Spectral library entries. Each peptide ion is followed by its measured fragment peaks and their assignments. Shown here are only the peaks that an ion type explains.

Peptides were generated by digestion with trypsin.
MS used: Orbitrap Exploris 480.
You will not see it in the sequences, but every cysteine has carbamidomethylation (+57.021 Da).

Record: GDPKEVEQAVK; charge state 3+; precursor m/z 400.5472
129.102	100	y1-H2O+
130.086	19	y1-NH3+
145.060	40	a2+
147.113	46	y1+
173.056	56	b2+
226.155	28	int. PK
246.181	14	y2+
258.143	8	int. KE
317.220	10	y3+
427.264	8	y4-H2O+
428.256	13	y4-NH3+
445.275	10	y4+
457.254	12	y8-NH3++
465.764	16	y8++
514.291	23	y9++
527.253	11	b5+
574.322	9	y5+
673.380	13	y6+
784.416	14	y7-H2O+
802.422	43	y7+
930.526	13	y8+
Chance of being right: 99%

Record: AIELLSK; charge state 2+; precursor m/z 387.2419
129.102	9	y1-H2O+
130.086	3	y1-NH3+
147.113	9	y1+
157.134	100	a2+
185.129	19	b2+
201.124	3	int. LS
215.140	11	int. IE-CO
216.135	7	y2-H2O+
225.125	2	int. IE-H2O
234.145	37	y2+
243.134	17	int. IE
314.171	2	b3+
338.208	3	int. IEL-H2O
347.228	15	y3+
356.219	5	int. IEL
443.248	2	int. ELLS
460.313	11	y4+
571.347	10	y5-H2O+
589.356	40	y5+
702.445	5	y6+
Chance of being right: 98%

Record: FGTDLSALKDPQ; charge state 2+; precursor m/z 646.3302
120.081	54	F immonium
147.076	16	y1+
205.097	28	b2+
244.130	100	y2+
306.144	17	b3+
359.156	20	y3+
400.255	13	int. SALK
421.170	23	b4+
487.254	13	y4+
600.339	12	y5+
671.370	15	y6+
758.403	33	y7+
Chance of being right: 99%